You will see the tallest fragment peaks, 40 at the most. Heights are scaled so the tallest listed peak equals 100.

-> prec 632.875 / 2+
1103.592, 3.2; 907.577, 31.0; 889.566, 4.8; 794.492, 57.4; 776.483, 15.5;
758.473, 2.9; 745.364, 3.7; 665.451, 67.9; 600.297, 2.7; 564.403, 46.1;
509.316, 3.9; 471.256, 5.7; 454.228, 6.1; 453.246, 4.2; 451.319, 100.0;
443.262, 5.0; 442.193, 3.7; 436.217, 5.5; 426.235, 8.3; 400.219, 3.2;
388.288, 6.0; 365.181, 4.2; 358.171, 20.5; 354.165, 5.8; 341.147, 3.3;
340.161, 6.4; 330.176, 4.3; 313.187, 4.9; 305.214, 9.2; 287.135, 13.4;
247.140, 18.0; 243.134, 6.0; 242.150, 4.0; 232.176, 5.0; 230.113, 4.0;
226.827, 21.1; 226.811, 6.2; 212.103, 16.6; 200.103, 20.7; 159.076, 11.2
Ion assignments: 159.076 (b2) | 200.103 (internal AQ) | 212.103 (b3-H2O) | 230.113 (b3) | 242.150 (internal QL) | 243.134 (internal LE) | 287.135 (internal SAQ) | 305.214 (tag ion) | 313.187 (internal AQL) | 330.176 (a4) | 340.161 (b4-H2O) | 341.147 (b4-NH3) | 358.171 (b4) | 400.219 (internal SAQL) | 443.262 (a5) | 451.319 (y1) | 453.246 (b5-H2O) | 454.228 (b5-NH3) | 471.256 (b5) | 509.316 (y6-H2O++) | 564.403 (y2) | 600.297 (b6) | 665.451 (y3) | 776.483 (y4-H2O) | 794.492 (y4) | 889.566 (y5-H2O) | 907.577 (y5)
ID: ASAQLETIK[TMTpro] (0.99)
PTMs: a TMTpro tag on K9; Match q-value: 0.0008; Observed mass: 1263.735 Da; Stretches of unproven order: A1-S2

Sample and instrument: Proteins were cut into peptides with trypsin. Run on Orbitrap Fusion Lumos.